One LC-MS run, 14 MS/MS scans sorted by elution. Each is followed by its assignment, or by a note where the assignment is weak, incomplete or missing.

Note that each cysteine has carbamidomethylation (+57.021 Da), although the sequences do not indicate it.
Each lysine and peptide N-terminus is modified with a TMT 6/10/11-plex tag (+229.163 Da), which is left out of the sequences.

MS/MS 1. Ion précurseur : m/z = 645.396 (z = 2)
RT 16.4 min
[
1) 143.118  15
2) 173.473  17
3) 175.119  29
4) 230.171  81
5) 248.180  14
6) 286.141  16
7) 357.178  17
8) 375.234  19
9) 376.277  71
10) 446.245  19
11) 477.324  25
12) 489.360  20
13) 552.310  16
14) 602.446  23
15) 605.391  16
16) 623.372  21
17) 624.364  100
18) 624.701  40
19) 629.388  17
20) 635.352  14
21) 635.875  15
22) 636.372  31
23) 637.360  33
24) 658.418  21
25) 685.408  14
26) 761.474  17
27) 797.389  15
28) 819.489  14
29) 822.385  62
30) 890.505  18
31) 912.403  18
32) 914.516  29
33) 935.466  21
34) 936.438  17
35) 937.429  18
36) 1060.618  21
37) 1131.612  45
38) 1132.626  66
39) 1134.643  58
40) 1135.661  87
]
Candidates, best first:
1. GLEGVTGAK (probable, 90%)
Mods: only the fixed ones
Formula: C51[13C]8H102N12[15N]2O17
Share of listed intensity explained: 18%
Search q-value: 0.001
Fragment ions:
[
1) 143.118  15 ?
2) 173.473  17 ?
3) 175.119  29 ?
4) 230.171  81 intact tag
5) 248.180  14 ?
6) 286.141  16 ?
7) 357.178  17 ?
8) 375.234  19 ?
9) 376.277  71 y1
10) 446.245  19 ?
11) 477.324  25 ?
12) 489.360  20 ?
13) 552.310  16 ?
14) 602.446  23 ?
15) 605.391  16 ?
16) 623.372  21 ?
17) 624.364  100 ?
18) 624.701  40 ?
19) 629.388  17 ?
20) 635.352  14 ?
21) 635.875  15 ?
22) 636.372  31 ?
23) 637.360  33 ?
24) 658.418  21 ?
25) 685.408  14 b5
26) 761.474  17 y6
27) 797.389  15 ?
28) 819.489  14 ?
29) 822.385  62 ?
30) 890.505  18 ?
31) 912.403  18 ?
32) 914.516  29 b8
33) 935.466  21 ?
34) 936.438  17 ?
35) 937.429  18 ?
36) 1060.618  21 ?
37) 1131.612  45 ?
38) 1132.626  66 ?
39) 1134.643  58 ?
40) 1135.661  87 ?
]

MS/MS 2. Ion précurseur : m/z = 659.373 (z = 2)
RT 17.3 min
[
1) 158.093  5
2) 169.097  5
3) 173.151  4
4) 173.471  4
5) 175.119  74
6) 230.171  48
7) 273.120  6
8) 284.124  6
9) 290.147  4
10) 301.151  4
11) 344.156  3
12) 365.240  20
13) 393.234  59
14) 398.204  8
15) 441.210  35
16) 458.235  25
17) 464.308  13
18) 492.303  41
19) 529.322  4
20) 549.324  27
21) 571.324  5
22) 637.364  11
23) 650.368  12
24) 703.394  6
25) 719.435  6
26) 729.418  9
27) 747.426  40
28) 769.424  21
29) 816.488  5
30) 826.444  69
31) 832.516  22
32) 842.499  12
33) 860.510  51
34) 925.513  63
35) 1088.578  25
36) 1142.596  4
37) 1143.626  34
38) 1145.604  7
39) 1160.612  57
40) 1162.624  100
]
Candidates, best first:
1. YVGPTIPADR (confident, 99%)
Mods: only the fixed ones
Formula: C57[13C]4H97N14[15N]O17
Share of listed intensity explained: 75%
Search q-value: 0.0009
Protein: Intraflagellar transport protein 172 (IFT172, Q5DM57)
Fragment ions:
[
1) 158.093  5 y1-NH3
2) 169.097  5 internal PA
3) 173.151  4 ?
4) 173.471  4 ?
5) 175.119  74 y1
6) 230.171  48 intact tag
7) 273.120  6 y2-NH3
8) 284.124  6 internal PAD
9) 290.147  4 y2
10) 301.151  4 ?
11) 344.156  3 y3-NH3
12) 365.240  20 a1
13) 393.234  59 b1
14) 398.204  8 ?
15) 441.210  35 y4-NH3
16) 458.235  25 y4
17) 464.308  13 a2
18) 492.303  41 b2
19) 529.322  4 ?
20) 549.324  27 b3
21) 571.324  5 y5
22) 637.364  11 ?
23) 650.368  12 precursor-H2O(2+)
24) 703.394  6 ?
25) 719.435  6 a5
26) 729.418  9 b5-H2O
27) 747.426  40 b5
28) 769.424  21 y7
29) 816.488  5 ?
30) 826.444  69 y8
31) 832.516  22 a6
32) 842.499  12 b6-H2O
33) 860.510  51 b6
34) 925.513  63 y9
35) 1088.578  25 ?
36) 1142.596  4 ?
37) 1143.626  34 b9
38) 1145.604  7 ?
39) 1160.612  57 ?
40) 1162.624  100 ?
]

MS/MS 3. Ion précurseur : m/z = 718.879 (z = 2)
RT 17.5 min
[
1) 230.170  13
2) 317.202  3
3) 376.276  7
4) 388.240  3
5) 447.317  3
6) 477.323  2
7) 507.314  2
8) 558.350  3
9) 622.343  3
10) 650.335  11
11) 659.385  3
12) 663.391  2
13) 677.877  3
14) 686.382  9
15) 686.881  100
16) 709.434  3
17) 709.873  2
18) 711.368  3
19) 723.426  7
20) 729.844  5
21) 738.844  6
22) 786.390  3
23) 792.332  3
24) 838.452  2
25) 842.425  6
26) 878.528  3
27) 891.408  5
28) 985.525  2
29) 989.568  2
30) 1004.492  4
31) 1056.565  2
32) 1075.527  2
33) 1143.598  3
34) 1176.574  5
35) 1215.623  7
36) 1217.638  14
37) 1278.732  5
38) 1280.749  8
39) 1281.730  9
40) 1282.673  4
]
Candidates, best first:
1. SAFDM[Oxidation]YTK (probable, 90%)
Mods: oxidation on M5
Formula: C59[13C]8H103N11[15N]2O19S
Share of listed intensity explained: 56%
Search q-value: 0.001
Protein: Uncharacterized protein (CHLRE_09g395769v5, A0A2K3DEL0)
Fragment ions:
[
1) 230.170  13 intact tag
2) 317.202  3 b1
3) 376.276  7 y1
4) 388.240  3 b2
5) 447.317  3 ?
6) 477.323  2 y2
7) 507.314  2 a3
8) 558.350  3 ?
9) 622.343  3 a4
10) 650.335  11 b4
11) 659.385  3 ?
12) 663.391  2 ?
13) 677.877  3 ?
14) 686.382  9 ?
15) 686.881  100 precursor-CH4SO(2+)
16) 709.434  3 ?
17) 709.873  2 precursor-H2O(2+)
18) 711.368  3 ?
19) 723.426  7 y4-CH4SO
20) 729.844  5 ?
21) 738.844  6 ?
22) 786.390  3 ?
23) 792.332  3 ?
24) 838.452  2 y5-CH4SO
25) 842.425  6 ?
26) 878.528  3 ?
27) 891.408  5 ?
28) 985.525  2 y6-CH4SO
29) 989.568  2 ?
30) 1004.492  4 ?
31) 1056.565  2 ?
32) 1075.527  2 ?
33) 1143.598  3 ?
34) 1176.574  5 ?
35) 1215.623  7 ?
36) 1217.638  14 ?
37) 1278.732  5 ?
38) 1280.749  8 ?
39) 1281.730  9 ?
40) 1282.673  4 ?
]

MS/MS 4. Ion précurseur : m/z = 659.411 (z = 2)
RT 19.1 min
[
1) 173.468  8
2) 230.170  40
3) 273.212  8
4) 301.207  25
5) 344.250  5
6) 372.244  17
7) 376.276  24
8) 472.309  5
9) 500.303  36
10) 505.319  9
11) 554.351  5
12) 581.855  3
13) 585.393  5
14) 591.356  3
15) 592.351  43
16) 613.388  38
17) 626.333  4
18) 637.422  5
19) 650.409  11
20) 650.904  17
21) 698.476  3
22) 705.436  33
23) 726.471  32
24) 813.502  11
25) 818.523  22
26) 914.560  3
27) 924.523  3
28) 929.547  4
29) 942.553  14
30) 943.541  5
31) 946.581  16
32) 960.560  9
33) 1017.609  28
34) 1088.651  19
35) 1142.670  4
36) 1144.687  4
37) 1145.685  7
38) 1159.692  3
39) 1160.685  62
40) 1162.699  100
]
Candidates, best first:
1. AAQLISEK (confident, 99%)
Mods: only the fixed ones
Formula: C53[13C]8H106N12[15N]2O17
Share of listed intensity explained: 64%
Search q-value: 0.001
Fragment ions:
[
1) 173.468  8 ?
2) 230.170  40 intact tag
3) 273.212  8 a1
4) 301.207  25 b1
5) 344.250  5 a2
6) 372.244  17 b2
7) 376.276  24 y1
8) 472.309  5 a3
9) 500.303  36 b3
10) 505.319  9 y2
11) 554.351  5 ?
12) 581.855  3 ?
13) 585.393  5 a4
14) 591.356  3 ?
15) 592.351  43 y3
16) 613.388  38 b4
17) 626.333  4 ?
18) 637.422  5 ?
19) 650.409  11 precursor-H2O(2+)
20) 650.904  17 precursor-NH3(2+)
21) 698.476  3 a5
22) 705.436  33 y4
23) 726.471  32 b5
24) 813.502  11 b6
25) 818.523  22 y5
26) 914.560  3 ?
27) 924.523  3 ?
28) 929.547  4 y6-NH3
29) 942.553  14 b7
30) 943.541  5 ?
31) 946.581  16 y6
32) 960.560  9 ?
33) 1017.609  28 y7
34) 1088.651  19 ?
35) 1142.670  4 ?
36) 1144.687  4 ?
37) 1145.685  7 ?
38) 1159.692  3 ?
39) 1160.685  62 ?
40) 1162.699  100 ?
]

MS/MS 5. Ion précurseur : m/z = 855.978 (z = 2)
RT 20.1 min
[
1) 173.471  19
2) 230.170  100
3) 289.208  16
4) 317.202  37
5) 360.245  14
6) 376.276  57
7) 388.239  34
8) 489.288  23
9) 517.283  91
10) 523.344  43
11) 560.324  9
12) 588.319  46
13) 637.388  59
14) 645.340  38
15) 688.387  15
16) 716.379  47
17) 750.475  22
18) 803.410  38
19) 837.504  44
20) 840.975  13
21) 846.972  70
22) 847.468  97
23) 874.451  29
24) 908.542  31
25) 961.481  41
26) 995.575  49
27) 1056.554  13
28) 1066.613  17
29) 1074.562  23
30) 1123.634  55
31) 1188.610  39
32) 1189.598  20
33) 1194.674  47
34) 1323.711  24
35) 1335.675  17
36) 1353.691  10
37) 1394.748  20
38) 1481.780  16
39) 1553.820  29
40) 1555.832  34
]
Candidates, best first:
1. SAEAGASASLNFK (confident, 99%)
Mods: only the fixed ones
Formula: C69[13C]8H125N17[15N]2O24
Share of listed intensity explained: 90%
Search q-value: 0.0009
Protein: Choline transporter-like protein (CHLRE_01g021500v5, A0A2K3E635)
Fragment ions:
[
1) 173.471  19 ?
2) 230.170  100 intact tag
3) 289.208  16 a1
4) 317.202  37 b1
5) 360.245  14 a2
6) 376.276  57 y1
7) 388.239  34 b2
8) 489.288  23 a3
9) 517.283  91 b3
10) 523.344  43 y2
11) 560.324  9 a4
12) 588.319  46 b4
13) 637.388  59 y3
14) 645.340  38 b5
15) 688.387  15 a6
16) 716.379  47 b6
17) 750.475  22 y4
18) 803.410  38 b7
19) 837.504  44 y5
20) 840.975  13 ?
21) 846.972  70 precursor-H2O(2+)
22) 847.468  97 precursor-NH3(2+)
23) 874.451  29 b8
24) 908.542  31 y6
25) 961.481  41 b9
26) 995.575  49 y7
27) 1056.554  13 b10-H2O
28) 1066.613  17 y8
29) 1074.562  23 b10
30) 1123.634  55 y9
31) 1188.610  39 b11
32) 1189.598  20 ?
33) 1194.674  47 y10
34) 1323.711  24 y11
35) 1335.675  17 b12
36) 1353.691  10 ?
37) 1394.748  20 y12
38) 1481.780  16 ?
39) 1553.820  29 ?
40) 1555.832  34 ?
]

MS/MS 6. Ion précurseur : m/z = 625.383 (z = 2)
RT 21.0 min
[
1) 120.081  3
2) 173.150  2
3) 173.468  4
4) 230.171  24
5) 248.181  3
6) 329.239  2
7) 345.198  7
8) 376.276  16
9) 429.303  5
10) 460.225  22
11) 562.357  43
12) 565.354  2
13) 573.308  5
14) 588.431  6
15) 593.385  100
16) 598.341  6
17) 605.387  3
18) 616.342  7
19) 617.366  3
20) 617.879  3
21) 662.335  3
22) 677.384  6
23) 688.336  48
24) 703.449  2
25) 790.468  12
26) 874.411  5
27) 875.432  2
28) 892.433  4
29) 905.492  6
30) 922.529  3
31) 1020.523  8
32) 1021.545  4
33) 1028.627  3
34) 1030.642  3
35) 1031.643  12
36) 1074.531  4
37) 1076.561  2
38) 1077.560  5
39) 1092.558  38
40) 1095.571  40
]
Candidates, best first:
1. GM[Oxidation]IDLVK (possible, 55%)
2. SMVDIVK (unlikely, 30%)
Fragment ions (first sequence):
[
1) 120.081  3 ?
2) 173.150  2 ?
3) 173.468  4 ?
4) 230.171  24 intact tag
5) 248.181  3 ?
6) 329.239  2 ?
7) 345.198  7 ?
8) 376.276  16 y1
9) 429.303  5 ?
10) 460.225  22 ?
11) 562.357  43 ?
12) 565.354  2 ?
13) 573.308  5 ?
14) 588.431  6 y3
15) 593.385  100 precursor-CH4SO(2+)
16) 598.341  6 b4-CH4SO
17) 605.387  3 ?
18) 616.342  7 ?
19) 617.366  3 ?
20) 617.879  3 ?
21) 662.335  3 b4
22) 677.384  6 ?
23) 688.336  48 ?
24) 703.449  2 y4
25) 790.468  12 ?
26) 874.411  5 ?
27) 875.432  2 ?
28) 892.433  4 ?
29) 905.492  6 ?
30) 922.529  3 ?
31) 1020.523  8 ?
32) 1021.545  4 ?
33) 1028.627  3 ?
34) 1030.642  3 ?
35) 1031.643  12 ?
36) 1074.531  4 ?
37) 1076.561  2 ?
38) 1077.560  5 ?
39) 1092.558  38 ?
40) 1095.571  40 ?
]

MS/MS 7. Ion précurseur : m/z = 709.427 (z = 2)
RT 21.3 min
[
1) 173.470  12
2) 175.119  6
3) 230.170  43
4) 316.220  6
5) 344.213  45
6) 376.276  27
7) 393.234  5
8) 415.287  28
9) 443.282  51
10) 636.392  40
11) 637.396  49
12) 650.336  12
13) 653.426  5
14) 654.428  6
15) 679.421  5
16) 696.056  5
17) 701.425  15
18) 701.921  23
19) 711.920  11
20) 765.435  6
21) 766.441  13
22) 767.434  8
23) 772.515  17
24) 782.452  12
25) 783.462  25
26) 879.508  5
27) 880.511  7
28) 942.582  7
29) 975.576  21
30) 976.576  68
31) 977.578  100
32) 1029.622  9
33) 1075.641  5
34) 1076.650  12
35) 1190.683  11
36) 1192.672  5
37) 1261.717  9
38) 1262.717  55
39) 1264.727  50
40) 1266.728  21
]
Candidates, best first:
1. NVPLEPYK (confident, 99%)
Mods: only the fixed ones
Formula: C61[13C]8H110N12[15N]2O17
Share of listed intensity explained: 31%
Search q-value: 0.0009
Protein: G8 domain-containing protein (CHLRE_06g279700v5, A0A2K3DPJ3)
Fragment ions:
[
1) 173.470  12 ?
2) 175.119  6 ?
3) 230.170  43 intact tag
4) 316.220  6 a1
5) 344.213  45 b1
6) 376.276  27 y1
7) 393.234  5 ?
8) 415.287  28 a2
9) 443.282  51 b2
10) 636.392  40 y3
11) 637.396  49 ?
12) 650.336  12 ?
13) 653.426  5 ?
14) 654.428  6 ?
15) 679.421  5 ?
16) 696.056  5 ?
17) 701.425  15 ?
18) 701.921  23 ?
19) 711.920  11 ?
20) 765.435  6 y4
21) 766.441  13 ?
22) 767.434  8 ?
23) 772.515  17 ?
24) 782.452  12 ?
25) 783.462  25 ?
26) 879.508  5 b6
27) 880.511  7 ?
28) 942.582  7 ?
29) 975.576  21 y6
30) 976.576  68 ?
31) 977.578  100 ?
32) 1029.622  9 ?
33) 1075.641  5 ?
34) 1076.650  12 ?
35) 1190.683  11 ?
36) 1192.672  5 ?
37) 1261.717  9 ?
38) 1262.717  55 ?
39) 1264.727  50 ?
40) 1266.728  21 ?
]

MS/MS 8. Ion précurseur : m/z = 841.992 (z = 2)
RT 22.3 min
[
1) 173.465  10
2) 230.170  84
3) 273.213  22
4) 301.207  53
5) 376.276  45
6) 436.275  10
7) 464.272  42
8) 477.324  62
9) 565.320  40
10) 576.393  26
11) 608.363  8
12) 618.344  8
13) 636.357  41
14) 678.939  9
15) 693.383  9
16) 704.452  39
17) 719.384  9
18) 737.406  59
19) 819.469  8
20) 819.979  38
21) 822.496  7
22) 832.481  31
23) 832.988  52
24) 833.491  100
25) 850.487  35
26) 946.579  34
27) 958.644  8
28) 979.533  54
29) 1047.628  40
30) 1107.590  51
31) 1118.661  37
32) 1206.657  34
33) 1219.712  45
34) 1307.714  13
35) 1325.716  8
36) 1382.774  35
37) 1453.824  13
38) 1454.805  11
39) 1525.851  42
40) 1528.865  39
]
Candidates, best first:
1. AYTATIEQVTK (confident, 99%)
Mods: only the fixed ones
Formula: C70[13C]8H129N15[15N]2O23
Share of listed intensity explained: 85%
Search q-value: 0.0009
Protein: Pherophorin domain-containing protein (CHLRE_09g389050v5, A0A2K3DDN3)
Fragment ions:
[
1) 173.465  10 ?
2) 230.170  84 intact tag
3) 273.213  22 a1
4) 301.207  53 b1
5) 376.276  45 y1
6) 436.275  10 a2
7) 464.272  42 b2
8) 477.324  62 y2
9) 565.320  40 b3
10) 576.393  26 y3
11) 608.363  8 a4
12) 618.344  8 b4-H2O
13) 636.357  41 b4
14) 678.939  9 ?
15) 693.383  9 ?
16) 704.452  39 y4
17) 719.384  9 ?
18) 737.406  59 b5
19) 819.469  8 ?
20) 819.979  38 ?
21) 822.496  7 a6
22) 832.481  31 b6-H2O
23) 832.988  52 precursor-H2O(2+)
24) 833.491  100 y5
25) 850.487  35 b6
26) 946.579  34 y6
27) 958.644  8 ?
28) 979.533  54 b7
29) 1047.628  40 y7
30) 1107.590  51 b8
31) 1118.661  37 y8
32) 1206.657  34 b9
33) 1219.712  45 y9
34) 1307.714  13 b10
35) 1325.716  8 ?
36) 1382.774  35 y10
37) 1453.824  13 ?
38) 1454.805  11 ?
39) 1525.851  42 ?
40) 1528.865  39 ?
]

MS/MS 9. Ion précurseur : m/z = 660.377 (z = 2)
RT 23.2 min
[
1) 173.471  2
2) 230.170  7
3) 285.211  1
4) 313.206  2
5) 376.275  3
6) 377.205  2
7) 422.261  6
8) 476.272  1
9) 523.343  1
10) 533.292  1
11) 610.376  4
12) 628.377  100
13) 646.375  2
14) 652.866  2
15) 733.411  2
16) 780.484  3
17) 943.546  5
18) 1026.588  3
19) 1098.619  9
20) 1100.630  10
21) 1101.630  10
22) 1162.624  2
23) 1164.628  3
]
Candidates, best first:
1. M[Oxidation]YGISFK (probable, 90%)
Mods: oxidation on M1
Formula: C56[13C]8H100N10[15N]2O15S
Share of listed intensity explained: 72%
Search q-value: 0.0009
Protein: cGMP-dependent protein kinase (CPKG1, Q695H0)
Fragment ions:
[
1) 173.471  2 ?
2) 230.170  7 intact tag
3) 285.211  1 ?
4) 313.206  2 ?
5) 376.275  3 y1
6) 377.205  2 b1
7) 422.261  6 ?
8) 476.272  1 b2-CH4SO
9) 523.343  1 y2
10) 533.292  1 b3-CH4SO
11) 610.376  4 y3
12) 628.377  100 precursor-CH4SO(2+)
13) 646.375  2 b4-CH4SO
14) 652.866  2 ?
15) 733.411  2 b5-CH4SO
16) 780.484  3 y5
17) 943.546  5 y6
18) 1026.588  3 ?
19) 1098.619  9 ?
20) 1100.630  10 ?
21) 1101.630  10 ?
22) 1162.624  2 ?
23) 1164.628  3 ?
]

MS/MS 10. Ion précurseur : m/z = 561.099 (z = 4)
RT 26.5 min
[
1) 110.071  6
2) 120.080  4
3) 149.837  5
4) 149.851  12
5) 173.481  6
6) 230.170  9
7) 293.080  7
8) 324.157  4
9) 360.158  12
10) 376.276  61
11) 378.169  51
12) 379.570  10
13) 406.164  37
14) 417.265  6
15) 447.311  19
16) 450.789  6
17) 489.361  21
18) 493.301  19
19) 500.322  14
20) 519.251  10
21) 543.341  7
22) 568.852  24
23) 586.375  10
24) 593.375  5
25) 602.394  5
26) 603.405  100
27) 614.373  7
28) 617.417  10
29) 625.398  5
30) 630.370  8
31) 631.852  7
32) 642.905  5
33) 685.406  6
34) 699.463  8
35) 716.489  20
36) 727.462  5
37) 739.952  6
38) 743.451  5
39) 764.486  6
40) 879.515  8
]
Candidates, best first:
1. KANQVHIIDFGLAK (confident, 99%)
Mods: only the fixed ones
Formula: C95[13C]12H176N23[15N]3O25
Share of listed intensity explained: 36%
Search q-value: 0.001
Fragment ions:
[
1) 110.071  6 imm. H
2) 120.080  4 imm. F
3) 149.837  5 ?
4) 149.851  12 ?
5) 173.481  6 ?
6) 230.170  9 intact tag
7) 293.080  7 ?
8) 324.157  4 ?
9) 360.158  12 ?
10) 376.276  61 y1
11) 378.169  51 ?
12) 379.570  10 b6(3+)
13) 406.164  37 ?
14) 417.265  6 b7(3+)
15) 447.311  19 y2
16) 450.789  6 b4(2+)
17) 489.361  21 ?
18) 493.301  19 b9(3+)
19) 500.322  14 b5(2+)
20) 519.251  10 ?
21) 543.341  7 ?
22) 568.852  24 b6(2+)
23) 586.375  10 ?
24) 593.375  5 ?
25) 602.394  5 ?
26) 603.405  100 ?
27) 614.373  7 ?
28) 617.417  10 y4
29) 625.398  5 b7(2+)
30) 630.370  8 ?
31) 631.852  7 ?
32) 642.905  5 ?
33) 685.406  6 ?
34) 699.463  8 ?
35) 716.489  20 ?
36) 727.462  5 ?
37) 739.952  6 ?
38) 743.451  5 ?
39) 764.486  6 y5
40) 879.515  8 y6
]

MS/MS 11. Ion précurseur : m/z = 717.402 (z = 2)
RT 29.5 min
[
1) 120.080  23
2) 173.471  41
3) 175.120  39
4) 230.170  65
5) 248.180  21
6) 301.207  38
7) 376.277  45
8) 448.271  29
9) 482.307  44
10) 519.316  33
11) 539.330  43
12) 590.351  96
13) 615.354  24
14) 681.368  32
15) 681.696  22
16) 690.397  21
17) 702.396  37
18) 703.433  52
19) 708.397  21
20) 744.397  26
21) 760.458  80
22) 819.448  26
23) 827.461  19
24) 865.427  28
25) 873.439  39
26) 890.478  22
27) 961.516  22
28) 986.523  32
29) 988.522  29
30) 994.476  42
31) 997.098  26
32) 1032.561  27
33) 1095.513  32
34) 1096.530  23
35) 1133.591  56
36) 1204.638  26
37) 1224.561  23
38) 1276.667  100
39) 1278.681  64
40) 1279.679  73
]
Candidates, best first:
1. AFIEEAAAAVGR (confident, 99%)
Mods: only the fixed ones
Formula: C61[13C]4H105N16[15N]O19
Share of listed intensity explained: 33%
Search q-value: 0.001
Protein: Prenylcysteine lyase domain-containing protein (CHLRE_10g425200v5, A0A2K3D9F7)
Fragment ions:
[
1) 120.080  23 imm. F
2) 173.471  41 ?
3) 175.120  39 y1
4) 230.170  65 intact tag
5) 248.180  21 ?
6) 301.207  38 b1
7) 376.277  45 ?
8) 448.271  29 b2
9) 482.307  44 ?
10) 519.316  33 ?
11) 539.330  43 ?
12) 590.351  96 ?
13) 615.354  24 y7
14) 681.368  32 ?
15) 681.696  22 ?
16) 690.397  21 b4
17) 702.396  37 ?
18) 703.433  52 ?
19) 708.397  21 precursor-H2O(2+)
20) 744.397  26 y8
21) 760.458  80 ?
22) 819.448  26 b5
23) 827.461  19 ?
24) 865.427  28 ?
25) 873.439  39 y9
26) 890.478  22 b6
27) 961.516  22 b7
28) 986.523  32 y10
29) 988.522  29 ?
30) 994.476  42 ?
31) 997.098  26 ?
32) 1032.561  27 b8
33) 1095.513  32 ?
34) 1096.530  23 ?
35) 1133.591  56 y11
36) 1204.638  26 ?
37) 1224.561  23 ?
38) 1276.667  100 ?
39) 1278.681  64 ?
40) 1279.679  73 ?
]

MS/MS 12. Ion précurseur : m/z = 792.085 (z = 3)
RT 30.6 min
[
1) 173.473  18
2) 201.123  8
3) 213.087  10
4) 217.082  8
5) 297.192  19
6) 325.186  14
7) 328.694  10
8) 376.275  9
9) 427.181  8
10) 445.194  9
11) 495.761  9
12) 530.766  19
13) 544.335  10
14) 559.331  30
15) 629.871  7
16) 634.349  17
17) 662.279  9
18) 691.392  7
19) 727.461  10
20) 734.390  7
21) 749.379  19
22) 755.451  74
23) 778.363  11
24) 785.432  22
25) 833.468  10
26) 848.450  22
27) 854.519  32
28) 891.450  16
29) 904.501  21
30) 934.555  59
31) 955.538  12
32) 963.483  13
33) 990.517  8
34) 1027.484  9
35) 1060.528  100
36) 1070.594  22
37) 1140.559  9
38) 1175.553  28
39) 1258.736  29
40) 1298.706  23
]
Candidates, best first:
1. GTGVFGNQAQETGIPVEVWR (probable, 90%)
Mods: only the fixed ones
Formula: C103[13C]4H165N28[15N]O32
Share of listed intensity explained: 8%
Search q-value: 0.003
Protein: methionine--tRNA ligase (CHLRE_02g087950v5, A0A2K3E124)
Fragment ions:
[
1) 173.473  18 ?
2) 201.123  8 ?
3) 213.087  10 ?
4) 217.082  8 ?
5) 297.192  19 ?
6) 325.186  14 ?
7) 328.694  10 ?
8) 376.275  9 ?
9) 427.181  8 ?
10) 445.194  9 ?
11) 495.761  9 ?
12) 530.766  19 ?
13) 544.335  10 b4
14) 559.331  30 ?
15) 629.871  7 ?
16) 634.349  17 ?
17) 662.279  9 ?
18) 691.392  7 b5
19) 727.461  10 ?
20) 734.390  7 ?
21) 749.379  19 ?
22) 755.451  74 ?
23) 778.363  11 ?
24) 785.432  22 y6
25) 833.468  10 ?
26) 848.450  22 ?
27) 854.519  32 ?
28) 891.450  16 ?
29) 904.501  21 ?
30) 934.555  59 ?
31) 955.538  12 y8
32) 963.483  13 ?
33) 990.517  8 b8
34) 1027.484  9 ?
35) 1060.528  100 ?
36) 1070.594  22 ?
37) 1140.559  9 ?
38) 1175.553  28 ?
39) 1258.736  29 ?
40) 1298.706  23 ?
]

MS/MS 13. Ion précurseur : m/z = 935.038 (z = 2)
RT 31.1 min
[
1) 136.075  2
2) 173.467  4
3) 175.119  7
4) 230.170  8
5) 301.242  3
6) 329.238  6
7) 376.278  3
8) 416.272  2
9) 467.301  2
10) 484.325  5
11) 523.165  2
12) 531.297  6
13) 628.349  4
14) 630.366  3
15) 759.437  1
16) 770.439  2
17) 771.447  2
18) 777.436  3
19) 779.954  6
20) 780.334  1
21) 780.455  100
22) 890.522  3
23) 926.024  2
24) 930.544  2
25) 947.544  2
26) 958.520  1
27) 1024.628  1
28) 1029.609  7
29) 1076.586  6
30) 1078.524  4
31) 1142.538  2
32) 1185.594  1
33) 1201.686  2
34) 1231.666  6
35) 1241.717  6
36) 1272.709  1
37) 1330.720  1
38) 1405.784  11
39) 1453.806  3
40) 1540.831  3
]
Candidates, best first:
1. VSPDGLLLQSAVVADR (probable, 90%)
Mods: only the fixed ones
Formula: C79[13C]4H142N21[15N]O26
Share of listed intensity explained: 63%
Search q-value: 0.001
Protein: 2-oxoadipate dioxygenase/decarboxylase (CHLRE_07g342800v5, A0A2K3DKL5)
Fragment ions:
[
1) 136.075  2 ?
2) 173.467  4 ?
3) 175.119  7 y1
4) 230.170  8 intact tag
5) 301.242  3 a1
6) 329.238  6 b1
7) 376.278  3 ?
8) 416.272  2 b2
9) 467.301  2 ?
10) 484.325  5 ?
11) 523.165  2 ?
12) 531.297  6 ?
13) 628.349  4 b4
14) 630.366  3 y6
15) 759.437  1 ?
16) 770.439  2 ?
17) 771.447  2 ?
18) 777.436  3 ?
19) 779.954  6 ?
20) 780.334  1 ?
21) 780.455  100 b6-H2O
22) 890.522  3 ?
23) 926.024  2 precursor-H2O(2+)
24) 930.544  2 ?
25) 947.544  2 ?
26) 958.520  1 y9
27) 1024.628  1 b8
28) 1029.609  7 ?
29) 1076.586  6 ?
30) 1078.524  4 ?
31) 1142.538  2 ?
32) 1185.594  1 ?
33) 1201.686  2 ?
34) 1231.666  6 ?
35) 1241.717  6 y12
36) 1272.709  1 ?
37) 1330.720  1 ?
38) 1405.784  11 ?
39) 1453.806  3 y14
40) 1540.831  3 y15
]

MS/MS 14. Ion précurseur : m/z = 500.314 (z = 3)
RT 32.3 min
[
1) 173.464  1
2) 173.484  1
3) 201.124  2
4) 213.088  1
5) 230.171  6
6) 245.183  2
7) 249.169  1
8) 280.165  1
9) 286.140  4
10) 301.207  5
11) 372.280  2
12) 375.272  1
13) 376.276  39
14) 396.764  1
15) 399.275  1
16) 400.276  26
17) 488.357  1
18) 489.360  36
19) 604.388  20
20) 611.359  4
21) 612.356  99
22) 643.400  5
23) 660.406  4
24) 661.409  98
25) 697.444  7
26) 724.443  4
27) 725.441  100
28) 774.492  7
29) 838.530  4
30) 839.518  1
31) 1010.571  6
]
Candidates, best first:
1. AVPDLIGDLK (confident, 99%)
Mods: only the fixed ones
Formula: C63[13C]8H121N13[15N]2O19
Share of listed intensity explained: 95%
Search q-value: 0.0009
Protein: VWFA domain-containing protein (CHLRE_09g401900v5, A0A2K3DCR6)
Fragment ions:
[
1) 173.464  1 ?
2) 173.484  1 ?
3) 201.124  2 ?
4) 213.088  1 internal PD
5) 230.171  6 intact tag
6) 245.183  2 y2(2+)
7) 249.169  1 ?
8) 280.165  1 ?
9) 286.140  4 internal IGD
10) 301.207  5 b1
11) 372.280  2 a2
12) 375.272  1 ?
13) 376.276  39 y1
14) 396.764  1 ?
15) 399.275  1 ?
16) 400.276  26 b2
17) 488.357  1 ?
18) 489.360  36 y2
19) 604.388  20 y3
20) 611.359  4 ?
21) 612.356  99 b4
22) 643.400  5 y4-H2O
23) 660.406  4 ?
24) 661.409  98 y4
25) 697.444  7 a5
26) 724.443  4 ?
27) 725.441  100 b5
28) 774.492  7 y5
29) 838.530  4 b6
30) 839.518  1 ?
31) 1010.571  6 b8
]

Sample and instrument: The specimen is from Chlamydomonas reinhardtii. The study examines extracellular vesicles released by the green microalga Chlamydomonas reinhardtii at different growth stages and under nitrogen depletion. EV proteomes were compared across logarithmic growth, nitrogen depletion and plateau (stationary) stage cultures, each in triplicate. The sample: material: extracellular vesicles from culture medium. Cleaved with trypsin. Instrument and fragmentation method: Orbitrap Fusion, HCD.